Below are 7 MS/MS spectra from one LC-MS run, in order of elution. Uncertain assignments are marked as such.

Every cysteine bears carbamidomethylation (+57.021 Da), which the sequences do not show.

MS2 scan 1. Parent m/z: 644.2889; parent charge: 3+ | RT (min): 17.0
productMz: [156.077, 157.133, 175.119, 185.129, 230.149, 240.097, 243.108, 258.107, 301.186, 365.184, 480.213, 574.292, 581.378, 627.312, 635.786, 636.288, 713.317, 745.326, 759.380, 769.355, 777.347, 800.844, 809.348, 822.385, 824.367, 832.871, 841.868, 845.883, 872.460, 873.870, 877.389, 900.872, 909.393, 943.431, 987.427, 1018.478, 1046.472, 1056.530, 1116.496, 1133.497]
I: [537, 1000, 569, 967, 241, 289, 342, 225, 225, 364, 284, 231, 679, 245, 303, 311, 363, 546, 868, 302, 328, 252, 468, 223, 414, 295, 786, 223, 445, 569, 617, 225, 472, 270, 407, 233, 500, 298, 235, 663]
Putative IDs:
1. LAEQAERYDEM(+15.99)VDAM(+15.99)K - 0.90
Explained intensity: 46%
Cleavages seen: 6 of 15
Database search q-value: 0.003
Peak annotations:
m/z 157.13: a2
m/z 185.13: b2
m/z 230.15: y2-CH4SO
m/z 301.19: y3-CH4SO
m/z 365.18: y3
m/z 480.21: y4
m/z 713.32: y12-CH4SO(2+)
m/z 745.33: y12(2+)
m/z 777.35: y13-CH4SO(2+)
m/z 800.84: y13-NH3(2+)
m/z 809.35: y13(2+)
m/z 841.87: y14-CH4SO(2+)
m/z 873.87: y14(2+)
m/z 877.39: y15-CH4SO(2+)
m/z 900.87: y15-NH3(2+)
m/z 909.39: y15(2+)

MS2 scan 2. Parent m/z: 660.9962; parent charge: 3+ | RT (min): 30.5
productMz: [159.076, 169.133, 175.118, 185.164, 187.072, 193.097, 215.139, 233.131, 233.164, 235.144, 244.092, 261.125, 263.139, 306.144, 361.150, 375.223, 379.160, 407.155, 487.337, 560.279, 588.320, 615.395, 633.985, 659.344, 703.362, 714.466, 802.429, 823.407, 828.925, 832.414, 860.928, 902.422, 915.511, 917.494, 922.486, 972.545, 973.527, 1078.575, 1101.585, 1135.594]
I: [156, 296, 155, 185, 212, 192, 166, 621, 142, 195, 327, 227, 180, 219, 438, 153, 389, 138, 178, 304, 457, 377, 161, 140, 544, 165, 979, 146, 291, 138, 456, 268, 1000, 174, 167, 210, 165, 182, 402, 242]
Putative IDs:
1. M(+15.99)LGSM(+15.99)QSIEEEVQALRK - 0.90
Explained intensity: 28%
Cleavages seen: 7 of 16
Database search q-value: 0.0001
Peak annotations:
m/z 233.13: a2
m/z 261.13: b2
m/z 487.34: y4
m/z 615.40: y5
m/z 714.47: y6
m/z 823.41: y14-H2O(2+)
m/z 828.93: y15-CH4SO(2+)
m/z 832.41: y14(2+)
m/z 860.93: y15(2+)
m/z 972.55: y8
m/z 1101.59: y9

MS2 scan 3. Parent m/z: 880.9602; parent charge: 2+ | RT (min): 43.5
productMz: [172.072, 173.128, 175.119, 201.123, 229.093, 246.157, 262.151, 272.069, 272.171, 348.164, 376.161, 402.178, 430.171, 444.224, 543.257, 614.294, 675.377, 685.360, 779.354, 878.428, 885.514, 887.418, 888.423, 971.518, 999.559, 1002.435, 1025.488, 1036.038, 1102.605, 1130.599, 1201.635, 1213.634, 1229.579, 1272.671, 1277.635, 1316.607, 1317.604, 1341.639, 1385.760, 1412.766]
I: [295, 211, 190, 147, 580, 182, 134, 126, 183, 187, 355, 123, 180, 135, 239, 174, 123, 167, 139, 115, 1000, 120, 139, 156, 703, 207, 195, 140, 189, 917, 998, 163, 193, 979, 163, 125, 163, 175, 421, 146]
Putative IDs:
1. NGGFLAAMNPLNTVVSR - 0.99
Explained intensity: 68%
Cleavages seen: 11 of 16
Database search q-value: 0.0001
Peak annotations:
m/z 172.07: b2
m/z 173.13: internal TV-CO
m/z 175.12: y1
m/z 201.12: internal TV
m/z 229.09: b3
m/z 262.15: y2
m/z 348.16: a4
m/z 376.16: b4
m/z 543.26: b6-NH3
m/z 614.29: b7-NH3
m/z 675.38: y6
m/z 885.51: y8
m/z 999.56: y9
m/z 1130.60: y10
m/z 1201.64: y11
m/z 1272.67: y12
m/z 1385.76: y13

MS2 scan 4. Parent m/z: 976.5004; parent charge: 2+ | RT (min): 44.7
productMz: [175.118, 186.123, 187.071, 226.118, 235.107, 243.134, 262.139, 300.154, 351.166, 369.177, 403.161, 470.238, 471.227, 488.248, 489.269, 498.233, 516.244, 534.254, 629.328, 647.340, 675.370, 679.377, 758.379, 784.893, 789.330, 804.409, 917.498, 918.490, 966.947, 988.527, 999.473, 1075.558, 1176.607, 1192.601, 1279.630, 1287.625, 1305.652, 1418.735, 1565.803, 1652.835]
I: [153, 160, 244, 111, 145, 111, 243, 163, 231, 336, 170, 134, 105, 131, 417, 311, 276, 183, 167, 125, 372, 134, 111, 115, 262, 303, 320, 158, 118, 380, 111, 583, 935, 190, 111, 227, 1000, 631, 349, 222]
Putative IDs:
1. EGLSFLETSALESVNIDK - 0.99
Explained intensity: 72%
Cleavages seen: 13 of 17
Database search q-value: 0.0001
Peak annotations:
m/z 187.07: b2
m/z 235.11: internal SF
m/z 243.13: internal LE
m/z 262.14: y2
m/z 300.15: b3
m/z 369.18: b4-H2O
m/z 489.27: y4
m/z 516.24: b5-H2O
m/z 534.25: b5
m/z 629.33: b6-H2O
m/z 647.34: b6
m/z 675.37: y6
m/z 758.38: b7-H2O
m/z 804.41: y7
m/z 917.50: y8
m/z 988.53: y9
m/z 1075.56: y10
m/z 1176.61: y11
m/z 1305.65: y12
m/z 1418.74: y13
m/z 1565.80: y14
m/z 1652.84: y15

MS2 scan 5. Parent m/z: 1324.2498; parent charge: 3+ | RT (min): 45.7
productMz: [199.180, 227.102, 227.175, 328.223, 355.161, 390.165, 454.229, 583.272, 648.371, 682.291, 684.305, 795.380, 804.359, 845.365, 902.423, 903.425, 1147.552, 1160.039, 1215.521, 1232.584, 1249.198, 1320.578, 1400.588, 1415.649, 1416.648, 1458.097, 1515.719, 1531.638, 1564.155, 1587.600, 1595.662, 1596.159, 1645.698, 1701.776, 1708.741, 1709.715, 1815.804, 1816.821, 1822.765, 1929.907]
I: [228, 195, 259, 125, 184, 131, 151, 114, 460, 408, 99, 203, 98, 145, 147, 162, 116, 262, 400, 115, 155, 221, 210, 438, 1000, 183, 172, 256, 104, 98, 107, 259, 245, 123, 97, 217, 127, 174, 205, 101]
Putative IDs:
1. LITPEGAVEFDCPDDVYILDQAEEM(+15.99)GHDLPYSCR - 0.60
2. another sequence or form - 0.40
Peak annotations:
m/z 199.18: a2
m/z 227.18: b2
m/z 328.22: b3
m/z 682.29: y5
m/z 795.38: y6
m/z 1595.66: y26(2+)
m/z 1596.16: y26(2+)+i

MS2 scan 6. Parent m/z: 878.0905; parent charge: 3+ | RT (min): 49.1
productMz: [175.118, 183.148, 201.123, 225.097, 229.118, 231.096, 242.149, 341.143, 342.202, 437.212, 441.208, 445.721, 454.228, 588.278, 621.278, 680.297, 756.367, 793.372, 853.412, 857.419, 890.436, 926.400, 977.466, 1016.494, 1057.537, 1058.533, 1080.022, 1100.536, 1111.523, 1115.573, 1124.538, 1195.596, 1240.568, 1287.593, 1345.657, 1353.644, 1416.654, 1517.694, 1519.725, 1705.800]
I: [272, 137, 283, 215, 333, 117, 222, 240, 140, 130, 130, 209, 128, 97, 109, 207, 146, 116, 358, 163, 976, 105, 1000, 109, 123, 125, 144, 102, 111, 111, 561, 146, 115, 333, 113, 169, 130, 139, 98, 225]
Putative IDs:
1. EVLPTNQFSVTEYFSPINEFDR - 0.99
Explained intensity: 65%
Cleavages seen: 13 of 21
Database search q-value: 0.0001
Peak annotations:
m/z 175.12: y1
m/z 201.12: a2
m/z 229.12: b2
m/z 231.10: internal TE
m/z 342.20: b3
m/z 437.21: y3
m/z 441.21: internal PTNQ
m/z 445.72: y7(2+)
m/z 454.23: internal PINE
m/z 588.28: internal PTNQF
m/z 680.30: y5
m/z 793.37: y6
m/z 890.44: y7
m/z 977.47: y8
m/z 1016.49: b9
m/z 1115.57: b10
m/z 1124.54: y9
m/z 1287.59: y10
m/z 1345.66: b12
m/z 1416.65: y11
m/z 1517.69: y12

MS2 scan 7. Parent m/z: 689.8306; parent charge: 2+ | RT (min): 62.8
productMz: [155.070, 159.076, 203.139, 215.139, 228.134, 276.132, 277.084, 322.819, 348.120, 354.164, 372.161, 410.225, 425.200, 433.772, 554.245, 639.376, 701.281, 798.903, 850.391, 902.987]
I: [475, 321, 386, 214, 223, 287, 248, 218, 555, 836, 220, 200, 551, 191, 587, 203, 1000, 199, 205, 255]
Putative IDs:
1. (-17.03)-QELAEM(+15.99)IFQSAL - 0.90
Explained intensity: 65%
Cleavages seen: 5 of 11
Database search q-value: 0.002
Peak annotations:
m/z 159.08: internal SA
m/z 203.14: y2
m/z 276.13: internal FQ
m/z 277.08: internal EM(+15.99)
m/z 348.12: internal AEM(+15.99)
m/z 354.16: b3
m/z 425.20: b4
m/z 554.25: b5
m/z 701.28: b6

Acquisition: The sample was taken from Nicotiana benthamiana. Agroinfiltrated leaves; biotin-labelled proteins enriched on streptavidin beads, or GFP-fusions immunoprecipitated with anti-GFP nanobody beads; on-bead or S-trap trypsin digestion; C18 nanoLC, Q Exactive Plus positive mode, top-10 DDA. Sample conditions: material: leaf; treatment: biotin labelling; extract: streptavidin enrichment of biotinylated proteins. The protease used was trypsin. Fragmentation was done with HCD.